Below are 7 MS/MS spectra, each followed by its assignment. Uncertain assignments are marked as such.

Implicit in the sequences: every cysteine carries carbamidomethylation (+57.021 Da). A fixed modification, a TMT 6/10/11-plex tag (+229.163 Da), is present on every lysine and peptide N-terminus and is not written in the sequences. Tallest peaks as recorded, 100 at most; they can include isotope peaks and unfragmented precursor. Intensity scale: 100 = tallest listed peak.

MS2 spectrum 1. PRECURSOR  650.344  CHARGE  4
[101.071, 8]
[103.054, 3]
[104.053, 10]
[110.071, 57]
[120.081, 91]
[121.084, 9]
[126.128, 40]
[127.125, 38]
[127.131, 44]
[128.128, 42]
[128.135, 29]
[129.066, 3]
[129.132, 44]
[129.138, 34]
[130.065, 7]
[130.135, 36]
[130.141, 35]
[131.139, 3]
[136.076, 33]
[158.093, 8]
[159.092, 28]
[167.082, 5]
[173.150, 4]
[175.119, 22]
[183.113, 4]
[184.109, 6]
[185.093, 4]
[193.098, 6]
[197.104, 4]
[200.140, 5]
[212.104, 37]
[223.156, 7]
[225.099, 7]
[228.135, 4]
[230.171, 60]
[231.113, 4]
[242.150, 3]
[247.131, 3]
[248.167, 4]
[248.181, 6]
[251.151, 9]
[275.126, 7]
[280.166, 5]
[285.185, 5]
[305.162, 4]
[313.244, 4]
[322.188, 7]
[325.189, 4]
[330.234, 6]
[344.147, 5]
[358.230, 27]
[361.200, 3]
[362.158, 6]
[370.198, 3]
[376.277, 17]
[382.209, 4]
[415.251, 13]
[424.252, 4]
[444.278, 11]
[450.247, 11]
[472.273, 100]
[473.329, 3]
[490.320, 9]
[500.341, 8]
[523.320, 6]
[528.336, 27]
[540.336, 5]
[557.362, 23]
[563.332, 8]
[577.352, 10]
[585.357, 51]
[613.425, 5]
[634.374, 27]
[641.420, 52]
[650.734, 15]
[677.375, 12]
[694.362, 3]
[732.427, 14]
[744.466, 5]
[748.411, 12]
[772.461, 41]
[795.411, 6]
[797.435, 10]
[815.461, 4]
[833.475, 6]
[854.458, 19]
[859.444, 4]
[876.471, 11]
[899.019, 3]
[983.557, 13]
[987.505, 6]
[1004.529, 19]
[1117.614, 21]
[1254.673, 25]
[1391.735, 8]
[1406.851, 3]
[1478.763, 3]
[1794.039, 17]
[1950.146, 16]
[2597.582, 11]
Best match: QNLFTTWSHHLQQANIQFR
Certainty: 0.99
PTMs: only the fixed ones
Theoretical neutral mass: 2597.3454 Da
From protein: Cytoplasmic dynein 1 heavy chain 1 (DYNC1H1, Q14204)
Species: Homo sapiens
Fragment annotation:
- Imm-Q, 101.071
- Imm-H, 110.071
- Imm-F, 120.081
- Imm-F M+1, 121.084
- tag reporter, 126.128
- tag reporter, 127.125
- tag reporter, 127.131
- tag reporter, 128.128
- tag reporter, 128.135
- tag reporter, 129.132
- tag reporter, 129.138
- tag reporter, 130.135
- tag reporter, 130.141
- tag reporter, 131.139
- y1-NH3, 158.093
- Imm-W, 159.092
- y1, 175.119
- internal-SH-CO, 197.104
- internal-NL-CO, 200.140
- internal-HL-CO, 223.156
- internal-SH, 225.099
- internal-NL, 228.135
- whole tag, 230.171
- internal-LQ, 242.150
- internal-HH-CO, 247.131
- internal-HL, 251.151
- internal-HH, 275.126
- y2-NH3, 305.162
- y2, 322.188
- a1, 330.234
- internal-SHH-H2O, 344.147
- b1, 358.230
- internal-SHH, 362.158
- a2, 444.278
- y3, 450.247
- b2, 472.273
- a3, 557.362
- y4, 563.332
- b3, 585.357
- y5, 677.375
- b4, 732.427
- y6, 748.411
- b5-H2O, 815.461
- b5, 833.475
- y7-NH3, 859.444
- y7, 876.471
- y8-NH3, 987.505
- y8, 1004.529
- y9, 1117.614
- y10, 1254.673
- y11, 1391.735
- y12, 1478.763

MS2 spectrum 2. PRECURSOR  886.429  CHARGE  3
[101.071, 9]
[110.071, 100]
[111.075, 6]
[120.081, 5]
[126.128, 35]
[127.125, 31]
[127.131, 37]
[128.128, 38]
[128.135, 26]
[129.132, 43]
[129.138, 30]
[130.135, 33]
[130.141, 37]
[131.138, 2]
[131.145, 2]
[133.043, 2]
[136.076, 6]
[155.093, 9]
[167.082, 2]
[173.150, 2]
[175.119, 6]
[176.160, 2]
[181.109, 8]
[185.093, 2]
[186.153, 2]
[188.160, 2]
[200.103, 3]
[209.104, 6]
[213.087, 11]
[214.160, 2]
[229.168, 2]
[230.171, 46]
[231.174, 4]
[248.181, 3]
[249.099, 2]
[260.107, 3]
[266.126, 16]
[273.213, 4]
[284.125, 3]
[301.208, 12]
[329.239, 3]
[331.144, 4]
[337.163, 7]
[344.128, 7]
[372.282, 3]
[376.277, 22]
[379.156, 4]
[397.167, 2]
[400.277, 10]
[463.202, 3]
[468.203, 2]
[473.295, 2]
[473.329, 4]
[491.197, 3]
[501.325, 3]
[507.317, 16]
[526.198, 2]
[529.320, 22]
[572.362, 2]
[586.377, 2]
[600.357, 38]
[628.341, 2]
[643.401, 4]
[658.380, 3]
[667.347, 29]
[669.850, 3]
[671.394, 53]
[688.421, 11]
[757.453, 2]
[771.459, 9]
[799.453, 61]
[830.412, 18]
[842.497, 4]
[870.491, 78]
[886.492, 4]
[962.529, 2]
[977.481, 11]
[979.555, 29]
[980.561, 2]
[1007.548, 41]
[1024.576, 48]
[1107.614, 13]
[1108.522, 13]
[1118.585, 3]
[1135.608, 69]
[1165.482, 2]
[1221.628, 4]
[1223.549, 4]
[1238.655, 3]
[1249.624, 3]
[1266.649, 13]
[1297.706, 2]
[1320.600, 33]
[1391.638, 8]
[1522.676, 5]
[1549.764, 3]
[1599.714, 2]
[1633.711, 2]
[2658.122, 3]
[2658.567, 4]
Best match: AVEAAQAHQMAPDMFYCMK
Certainty: 0.99
PTMs: only the fixed ones
Theoretical neutral mass: 2656.2676 Da
From protein: Alanine aminotransferase 2 (GPT2, Q8TD30)
Species: Homo sapiens
Fragment annotation:
- Imm-Q, 101.071
- Imm-H, 110.071
- Imm-H M+1, 111.075
- Imm-F, 120.081
- tag reporter, 126.128
- tag reporter, 127.125
- tag reporter, 127.131
- tag reporter, 128.128
- tag reporter, 128.135
- tag reporter, 129.132
- tag reporter, 129.138
- tag reporter, 130.135
- tag reporter, 130.141
- tag reporter, 131.138
- tag reporter, 131.145
- Imm-C(cam), 133.043
- Imm-Y, 136.076
- internal-AH-CO, 181.109
- internal-PD-CO, 185.093
- internal-AQ, 200.103
- internal-AH, 209.104
- internal-PD, 213.087
- whole tag, 230.171
- whole tag M+1, 231.174
- internal-QM, 260.107
- internal-HQ, 266.126
- a1, 273.213
- internal-APD, 284.125
- b1, 301.208
- internal-QMA, 331.144
- internal-QAH, 337.163
- internal-PDM, 344.128
- a2, 372.282
- y1, 376.277
- internal-HQM, 397.167
- b2, 400.277
- internal-AHQM, 468.203
- internal-PDMF, 491.197
- a3, 501.325
- y2, 507.317
- b3, 529.320
- a4, 572.362
- b4, 600.357
- a5, 643.401
- y3, 667.347
- b5, 671.394
- a6, 771.459
- b6, 799.453
- y4, 830.412
- a7, 842.497
- b7, 870.491
- y5, 977.481
- a8, 979.555
- a8 M+1, 980.561
- b8, 1007.548
- a9, 1107.614
- y6, 1108.522
- b9-NH3, 1118.585
- b9, 1135.608
- y7, 1223.549
- a10, 1238.655
- b10-NH3, 1249.624
- b10, 1266.649
- y8, 1320.600
- y9, 1391.638
- y10, 1522.676
- b13, 1549.764
- y11-NH3, 1633.711

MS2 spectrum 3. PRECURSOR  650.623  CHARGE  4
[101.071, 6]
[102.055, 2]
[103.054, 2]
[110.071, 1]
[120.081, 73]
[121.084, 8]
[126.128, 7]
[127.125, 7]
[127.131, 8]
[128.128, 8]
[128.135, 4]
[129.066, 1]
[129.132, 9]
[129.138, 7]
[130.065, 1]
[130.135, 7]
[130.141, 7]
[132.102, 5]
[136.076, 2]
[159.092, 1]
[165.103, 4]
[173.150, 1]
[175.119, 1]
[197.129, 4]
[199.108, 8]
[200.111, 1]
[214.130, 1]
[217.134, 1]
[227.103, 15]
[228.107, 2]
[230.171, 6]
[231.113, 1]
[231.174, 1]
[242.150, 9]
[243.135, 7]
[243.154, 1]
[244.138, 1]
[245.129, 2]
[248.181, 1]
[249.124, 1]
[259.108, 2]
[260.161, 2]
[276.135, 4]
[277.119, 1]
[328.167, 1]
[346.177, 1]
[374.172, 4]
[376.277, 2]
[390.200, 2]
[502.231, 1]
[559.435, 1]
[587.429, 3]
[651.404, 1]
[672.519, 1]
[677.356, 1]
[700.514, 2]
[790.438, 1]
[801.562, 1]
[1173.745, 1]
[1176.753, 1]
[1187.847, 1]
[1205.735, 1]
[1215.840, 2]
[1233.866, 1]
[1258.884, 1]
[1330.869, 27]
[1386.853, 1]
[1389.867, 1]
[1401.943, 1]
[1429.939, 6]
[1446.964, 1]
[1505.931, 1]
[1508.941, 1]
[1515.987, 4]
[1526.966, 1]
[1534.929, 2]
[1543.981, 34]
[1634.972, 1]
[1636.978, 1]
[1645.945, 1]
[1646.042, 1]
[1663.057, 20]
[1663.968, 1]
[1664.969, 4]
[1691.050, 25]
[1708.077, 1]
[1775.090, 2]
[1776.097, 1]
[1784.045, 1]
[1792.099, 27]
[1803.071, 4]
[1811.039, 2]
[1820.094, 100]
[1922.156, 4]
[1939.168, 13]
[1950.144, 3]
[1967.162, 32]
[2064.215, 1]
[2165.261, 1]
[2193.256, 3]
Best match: KLTGKDVNFEFPEFQL
Certainty: 0.99
PTMs: only the fixed ones
Theoretical neutral mass: 2598.4666 Da
From protein: Small ribosomal subunit protein eS7 (RPS7, P62081)
Species: Homo sapiens
Fragment annotation:
- Imm-Q, 101.071
- Imm-E, 102.055
- Imm-F, 120.081
- Imm-F M+1, 121.084
- tag reporter, 126.128
- tag reporter, 127.125
- tag reporter, 127.131
- tag reporter, 128.128
- tag reporter, 128.135
- tag reporter, 129.132
- tag reporter, 129.138
- tag reporter, 130.135
- tag reporter, 130.141
- y1, 132.102
- internal-PE-CO, 199.108
- internal-PE-CO M+1, 200.111
- internal-FP-CO, 217.134
- internal-PE, 227.103
- internal-PE M+1, 228.107
- whole tag, 230.171
- whole tag M+1, 231.174
- y2-H2O, 242.150
- y2-NH3, 243.135
- y2-H2O M+1, 243.154
- y2-NH3 M+1, 244.138
- internal-FP, 245.129
- internal-FE-CO, 249.124
- internal-FE-H2O, 259.108
- y2, 260.161
- internal-FQ, 276.135
- internal-FE, 277.119
- internal-EFP, 374.172
- y3-NH3, 390.200
- internal-PEFQ, 502.231
- a1, 559.435
- b1, 587.429
- a2, 672.519
- b2, 700.514
- b3, 801.562
- a5, 1187.847
- b5, 1215.840
- b6, 1330.869
- a7, 1401.943
- b7, 1429.939
- a8, 1515.987
- b8-NH3, 1526.966
- b8, 1543.981
- a9, 1663.057
- b9, 1691.050
- a10, 1792.099
- b10-NH3, 1803.071
- b10, 1820.094
- a11, 1939.168
- b11-NH3, 1950.144
- b11, 1967.162
- b12, 2064.215
- a13, 2165.261
- b13, 2193.256

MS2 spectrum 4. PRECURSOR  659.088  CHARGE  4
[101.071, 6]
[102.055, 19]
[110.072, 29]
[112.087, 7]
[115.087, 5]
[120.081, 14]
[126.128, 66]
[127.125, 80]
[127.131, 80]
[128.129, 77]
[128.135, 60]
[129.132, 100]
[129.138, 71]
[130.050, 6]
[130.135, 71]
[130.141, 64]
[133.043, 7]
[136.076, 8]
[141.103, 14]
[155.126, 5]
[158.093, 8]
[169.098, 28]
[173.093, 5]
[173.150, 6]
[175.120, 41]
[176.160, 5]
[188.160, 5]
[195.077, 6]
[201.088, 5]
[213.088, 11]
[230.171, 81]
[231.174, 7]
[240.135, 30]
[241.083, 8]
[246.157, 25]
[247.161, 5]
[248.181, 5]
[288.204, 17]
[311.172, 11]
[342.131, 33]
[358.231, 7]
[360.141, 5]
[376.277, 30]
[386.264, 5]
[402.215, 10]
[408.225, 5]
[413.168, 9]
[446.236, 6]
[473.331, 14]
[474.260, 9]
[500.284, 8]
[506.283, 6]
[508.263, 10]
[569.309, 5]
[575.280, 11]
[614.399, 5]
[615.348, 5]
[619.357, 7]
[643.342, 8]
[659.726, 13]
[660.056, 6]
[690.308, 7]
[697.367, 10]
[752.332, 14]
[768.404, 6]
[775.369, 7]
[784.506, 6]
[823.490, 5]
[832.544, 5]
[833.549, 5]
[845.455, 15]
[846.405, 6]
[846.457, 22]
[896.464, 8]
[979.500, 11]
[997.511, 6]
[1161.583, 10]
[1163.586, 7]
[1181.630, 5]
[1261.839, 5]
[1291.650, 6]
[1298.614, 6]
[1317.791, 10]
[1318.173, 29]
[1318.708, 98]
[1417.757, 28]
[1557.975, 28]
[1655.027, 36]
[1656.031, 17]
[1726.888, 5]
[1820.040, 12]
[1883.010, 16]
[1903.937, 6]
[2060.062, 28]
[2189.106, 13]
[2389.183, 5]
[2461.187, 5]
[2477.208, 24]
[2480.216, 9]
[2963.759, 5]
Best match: YDEDAKRPYFTVDEAEAR
Certainty: 0.90
PTMs: only the fixed ones
Theoretical neutral mass: 2632.3175 Da
From protein: Nectin-1 (NECTIN1, Q15223)
Species: Homo sapiens
Fragment annotation:
- Imm-E, 102.055
- Imm-R-NH3, 112.087
- Imm-F, 120.081
- tag reporter, 126.128
- tag reporter, 127.125
- tag reporter, 127.131
- tag reporter, 128.129
- tag reporter, 128.135
- tag reporter, 129.132
- tag reporter, 129.138
- tag reporter, 130.135
- tag reporter, 130.141
- Imm-Y, 136.076
- y1-NH3, 158.093
- y1, 175.120
- whole tag, 230.171
- whole tag M+1, 231.174
- y2, 246.157
- y2 M+1, 247.161
- y4, 446.236
- b2, 508.263
- y5, 575.280
- y6, 690.308
- b4, 752.332
- b10-NH3, 1726.888

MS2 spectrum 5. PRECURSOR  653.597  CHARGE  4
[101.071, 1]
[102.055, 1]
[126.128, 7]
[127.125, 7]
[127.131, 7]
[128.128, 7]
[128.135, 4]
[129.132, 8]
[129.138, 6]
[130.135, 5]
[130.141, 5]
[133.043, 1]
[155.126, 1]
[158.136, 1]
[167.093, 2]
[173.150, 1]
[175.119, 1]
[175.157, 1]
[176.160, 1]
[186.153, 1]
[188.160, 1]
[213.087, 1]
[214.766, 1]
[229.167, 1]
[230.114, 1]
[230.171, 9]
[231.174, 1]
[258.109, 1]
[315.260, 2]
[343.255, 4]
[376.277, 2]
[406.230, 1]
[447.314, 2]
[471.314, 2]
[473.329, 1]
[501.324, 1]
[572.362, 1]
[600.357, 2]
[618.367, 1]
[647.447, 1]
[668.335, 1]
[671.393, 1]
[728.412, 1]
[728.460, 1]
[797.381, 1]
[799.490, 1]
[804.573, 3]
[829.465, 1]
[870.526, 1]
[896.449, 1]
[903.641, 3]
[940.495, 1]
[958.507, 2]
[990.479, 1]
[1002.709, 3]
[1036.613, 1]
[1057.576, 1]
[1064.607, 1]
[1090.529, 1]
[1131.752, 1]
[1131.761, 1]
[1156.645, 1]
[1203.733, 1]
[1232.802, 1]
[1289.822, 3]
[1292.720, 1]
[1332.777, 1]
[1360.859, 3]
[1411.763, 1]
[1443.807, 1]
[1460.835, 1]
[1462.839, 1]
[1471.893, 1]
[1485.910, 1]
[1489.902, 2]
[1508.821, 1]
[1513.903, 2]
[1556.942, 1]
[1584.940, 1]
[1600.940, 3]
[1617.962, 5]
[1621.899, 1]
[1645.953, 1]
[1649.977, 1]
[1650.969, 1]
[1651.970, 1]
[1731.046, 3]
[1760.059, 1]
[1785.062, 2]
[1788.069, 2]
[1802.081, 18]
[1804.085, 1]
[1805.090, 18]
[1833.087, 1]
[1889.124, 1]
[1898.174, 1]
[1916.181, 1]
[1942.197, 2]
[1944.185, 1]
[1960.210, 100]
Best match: LTSSCPDLPSQTDKKCS
Certainty: 0.60
Fragment annotation:
- Imm-Q, 101.071
- tag reporter, 126.128
- tag reporter, 127.125
- tag reporter, 127.131
- tag reporter, 128.128
- tag reporter, 128.135
- tag reporter, 129.132
- tag reporter, 129.138
- tag reporter, 130.135
- tag reporter, 130.141
- Imm-C(cam), 133.043
- whole tag, 230.171
- whole tag M+1, 231.174
- a1, 315.260
- b1, 343.255
- b4-H2O, 600.357
- b4, 618.367
- b7, 990.479
- y8, 1411.763
- y9, 1508.821
- y10, 1621.899

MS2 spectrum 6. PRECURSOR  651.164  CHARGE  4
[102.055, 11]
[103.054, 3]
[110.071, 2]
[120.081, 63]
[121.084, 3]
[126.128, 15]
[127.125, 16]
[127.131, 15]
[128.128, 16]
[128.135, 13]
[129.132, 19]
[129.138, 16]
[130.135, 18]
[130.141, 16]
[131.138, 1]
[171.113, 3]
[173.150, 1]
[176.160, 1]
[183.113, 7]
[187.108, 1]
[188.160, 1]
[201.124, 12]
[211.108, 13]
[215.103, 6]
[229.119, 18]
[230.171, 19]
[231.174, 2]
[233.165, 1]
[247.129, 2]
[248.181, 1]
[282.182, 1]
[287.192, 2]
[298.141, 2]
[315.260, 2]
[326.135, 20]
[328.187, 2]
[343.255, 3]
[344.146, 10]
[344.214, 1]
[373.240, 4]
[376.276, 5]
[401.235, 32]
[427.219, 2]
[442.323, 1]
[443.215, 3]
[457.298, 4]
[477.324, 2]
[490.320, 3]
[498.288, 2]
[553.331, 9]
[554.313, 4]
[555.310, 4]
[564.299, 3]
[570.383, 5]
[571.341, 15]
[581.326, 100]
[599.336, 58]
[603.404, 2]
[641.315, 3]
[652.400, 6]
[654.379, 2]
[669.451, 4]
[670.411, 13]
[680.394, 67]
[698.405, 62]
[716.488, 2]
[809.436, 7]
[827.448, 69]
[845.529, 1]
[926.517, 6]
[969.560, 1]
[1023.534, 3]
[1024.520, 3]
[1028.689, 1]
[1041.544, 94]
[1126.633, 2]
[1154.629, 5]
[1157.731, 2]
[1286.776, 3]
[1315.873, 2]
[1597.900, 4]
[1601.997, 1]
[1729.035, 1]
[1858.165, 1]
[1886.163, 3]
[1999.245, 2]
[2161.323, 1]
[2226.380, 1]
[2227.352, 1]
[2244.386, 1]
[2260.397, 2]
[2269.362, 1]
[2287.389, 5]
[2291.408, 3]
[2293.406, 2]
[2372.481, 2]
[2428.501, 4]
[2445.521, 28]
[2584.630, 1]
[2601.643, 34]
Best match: IVKTQEELKELLNK
Certainty: 0.90
PTMs: only the fixed ones
Theoretical neutral mass: 2600.6288 Da
From protein: Lysine-specific histone demethylase 1A (KDM1A, O60341)
Species: Homo sapiens
Fragment annotation:
- Imm-E, 102.055
- tag reporter, 126.128
- tag reporter, 127.125
- tag reporter, 127.131
- tag reporter, 128.128
- tag reporter, 128.135
- tag reporter, 129.132
- tag reporter, 129.138
- tag reporter, 130.135
- tag reporter, 130.141
- tag reporter, 131.138
- whole tag, 230.171
- whole tag M+1, 231.174
- a1, 315.260
- b1, 343.255
- y1, 376.276
- b2, 442.323
- y2, 490.320
- y3, 603.404
- y4, 716.488
- y5, 845.529
- b5, 1028.689
- b6, 1157.731
- b7, 1286.776
- y7, 1315.873
- a10, 1858.165
- b10, 1886.163
- b11, 1999.245
- b13, 2226.380
- precursor, 2601.643

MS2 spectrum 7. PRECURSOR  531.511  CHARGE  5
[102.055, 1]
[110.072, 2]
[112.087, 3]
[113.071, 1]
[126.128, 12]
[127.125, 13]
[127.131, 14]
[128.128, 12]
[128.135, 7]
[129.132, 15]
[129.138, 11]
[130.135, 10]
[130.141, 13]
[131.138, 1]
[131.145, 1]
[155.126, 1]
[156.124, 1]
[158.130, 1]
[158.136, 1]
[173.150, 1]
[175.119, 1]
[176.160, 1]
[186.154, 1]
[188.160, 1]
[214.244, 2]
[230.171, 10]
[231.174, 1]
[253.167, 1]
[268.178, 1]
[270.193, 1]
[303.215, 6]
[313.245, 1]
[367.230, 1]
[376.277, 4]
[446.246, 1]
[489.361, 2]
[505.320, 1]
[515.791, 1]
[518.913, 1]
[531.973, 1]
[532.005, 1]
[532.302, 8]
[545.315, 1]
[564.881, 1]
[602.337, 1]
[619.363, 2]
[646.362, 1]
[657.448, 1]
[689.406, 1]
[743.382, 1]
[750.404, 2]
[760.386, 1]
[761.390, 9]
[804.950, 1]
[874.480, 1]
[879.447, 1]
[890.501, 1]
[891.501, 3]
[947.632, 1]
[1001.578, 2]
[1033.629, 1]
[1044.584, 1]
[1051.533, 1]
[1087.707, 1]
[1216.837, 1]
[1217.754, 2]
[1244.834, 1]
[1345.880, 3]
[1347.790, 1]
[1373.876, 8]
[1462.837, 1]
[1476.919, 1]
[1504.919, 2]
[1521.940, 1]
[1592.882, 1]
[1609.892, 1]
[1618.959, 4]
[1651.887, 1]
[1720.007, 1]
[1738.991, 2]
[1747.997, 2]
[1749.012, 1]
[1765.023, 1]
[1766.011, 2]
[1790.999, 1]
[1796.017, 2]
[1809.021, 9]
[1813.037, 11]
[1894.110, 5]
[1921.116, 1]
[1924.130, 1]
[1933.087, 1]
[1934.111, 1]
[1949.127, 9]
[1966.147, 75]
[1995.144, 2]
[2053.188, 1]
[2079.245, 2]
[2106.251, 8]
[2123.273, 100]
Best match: HVSDDM[Oxidation]KTHKNPALK
Certainty: 0.60
Fragment annotation:
- Imm-H, 110.072
- tag reporter, 126.128
- tag reporter, 127.125
- tag reporter, 127.131
- tag reporter, 128.128
- tag reporter, 128.135
- tag reporter, 129.132
- tag reporter, 129.138
- tag reporter, 130.135
- tag reporter, 130.141
- tag reporter, 131.138
- tag reporter, 131.145
- whole tag, 230.171
- whole tag M+1, 231.174
- b1, 367.230
- y1, 376.277
- y2, 489.361
- y6++, 564.881
- y4, 657.448
- b11-CH4SO, 1933.087

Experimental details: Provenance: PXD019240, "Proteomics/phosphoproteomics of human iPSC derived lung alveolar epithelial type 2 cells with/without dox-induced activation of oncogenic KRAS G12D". Taxon: Homo sapiens. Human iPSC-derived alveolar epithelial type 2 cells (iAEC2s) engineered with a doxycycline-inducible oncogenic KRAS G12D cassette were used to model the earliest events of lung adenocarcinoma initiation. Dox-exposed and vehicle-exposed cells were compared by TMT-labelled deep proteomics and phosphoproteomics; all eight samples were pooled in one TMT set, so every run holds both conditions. Proteolysis was carried out with trypsin. Acquisition instrument: Q Exactive HF-X. Peaks come from MaxQuant's processed lists, in which most multiply charged fragments are given as 1+.